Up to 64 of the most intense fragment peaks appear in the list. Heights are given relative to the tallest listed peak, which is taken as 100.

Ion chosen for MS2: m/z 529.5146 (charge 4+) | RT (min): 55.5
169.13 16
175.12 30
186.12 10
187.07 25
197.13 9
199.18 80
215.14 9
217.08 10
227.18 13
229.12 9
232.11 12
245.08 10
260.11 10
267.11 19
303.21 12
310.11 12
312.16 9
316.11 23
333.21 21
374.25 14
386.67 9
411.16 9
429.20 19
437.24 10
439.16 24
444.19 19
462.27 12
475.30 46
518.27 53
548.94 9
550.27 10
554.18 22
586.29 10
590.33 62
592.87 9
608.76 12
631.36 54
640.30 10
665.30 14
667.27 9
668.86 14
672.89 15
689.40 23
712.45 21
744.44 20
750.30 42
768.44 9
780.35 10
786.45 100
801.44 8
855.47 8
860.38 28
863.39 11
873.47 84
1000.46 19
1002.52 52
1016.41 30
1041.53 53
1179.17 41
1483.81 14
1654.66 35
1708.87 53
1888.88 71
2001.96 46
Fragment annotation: y1 +R (175.12) | y2 +K (303.21) | y3 +A (374.25) | y4 +T (475.30) | y5 +D (590.33) | y6 +V (689.40) | y7 +P (786.45) | y8 +S (873.47) | y8^2+ (437.24) | y9 +E (1002.52) | y15^3+ (548.94) | y17 +DE (1888.88) | y18 +L (2001.96) | b2 +LL (227.18) | b7 (780.35) | b12^2+ (665.30) | y7-H2O (768.44) | y8-H2O (855.47) | a2 (199.18) | int(PV-CO) (169.13) | int(EG) (187.07) | int(PV) (197.13) | int(ES) (217.08) | int(LD) (229.12) | int(DE) (245.08) | int(HE) (267.11) | int(GHD) (310.11) | int(DPV) (312.16) | int(DEGH) (439.16)
Interpretation: LLDEGHDPVHESPVDTAKR
Reliability: 0.99
PTMs: none
Elemental formula: C90H143N27O32
Theoretical neutral mass: 2114.0392 Da
Precursor error: -4.7 ppm
Share of listed intensity explained: 53%
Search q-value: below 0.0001
Neutral mass: 2114.029 Da
Stretches of unproven order: D3-E4, G5-D7, P8-H10

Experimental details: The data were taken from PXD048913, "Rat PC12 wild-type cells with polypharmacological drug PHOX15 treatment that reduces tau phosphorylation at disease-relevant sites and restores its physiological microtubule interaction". This sample is of Rattus norvegicus origin. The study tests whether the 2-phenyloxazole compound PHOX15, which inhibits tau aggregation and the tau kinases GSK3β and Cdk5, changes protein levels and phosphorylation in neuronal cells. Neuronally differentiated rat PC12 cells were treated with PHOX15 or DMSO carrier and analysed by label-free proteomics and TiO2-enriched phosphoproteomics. Peptides were generated by digestion with trypsin. Which instrument? Q Exactive.